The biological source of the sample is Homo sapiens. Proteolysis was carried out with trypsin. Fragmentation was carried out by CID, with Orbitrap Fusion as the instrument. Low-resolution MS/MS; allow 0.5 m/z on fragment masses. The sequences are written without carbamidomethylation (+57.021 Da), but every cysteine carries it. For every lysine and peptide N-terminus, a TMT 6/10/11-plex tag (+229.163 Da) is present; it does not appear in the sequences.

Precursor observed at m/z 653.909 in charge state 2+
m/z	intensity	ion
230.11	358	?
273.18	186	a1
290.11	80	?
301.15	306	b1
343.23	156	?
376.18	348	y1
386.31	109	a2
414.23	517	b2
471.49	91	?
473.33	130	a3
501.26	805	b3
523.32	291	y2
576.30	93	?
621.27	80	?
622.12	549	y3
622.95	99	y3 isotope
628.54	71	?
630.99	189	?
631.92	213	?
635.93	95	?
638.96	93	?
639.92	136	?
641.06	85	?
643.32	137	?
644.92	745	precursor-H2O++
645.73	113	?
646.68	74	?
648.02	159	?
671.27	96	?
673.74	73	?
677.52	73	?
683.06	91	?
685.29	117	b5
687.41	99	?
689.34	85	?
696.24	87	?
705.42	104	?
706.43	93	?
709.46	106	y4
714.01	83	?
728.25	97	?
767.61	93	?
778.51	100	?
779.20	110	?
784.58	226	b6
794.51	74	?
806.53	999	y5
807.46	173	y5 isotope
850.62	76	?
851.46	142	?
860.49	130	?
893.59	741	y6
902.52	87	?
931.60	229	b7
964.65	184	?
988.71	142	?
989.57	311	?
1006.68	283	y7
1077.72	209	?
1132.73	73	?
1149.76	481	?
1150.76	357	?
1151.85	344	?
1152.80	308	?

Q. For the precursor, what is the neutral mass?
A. M = (m/z − 1.00728) × 2 = 1305.803 Da.

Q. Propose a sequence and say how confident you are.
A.
1. ALSPSVFK, probability 99%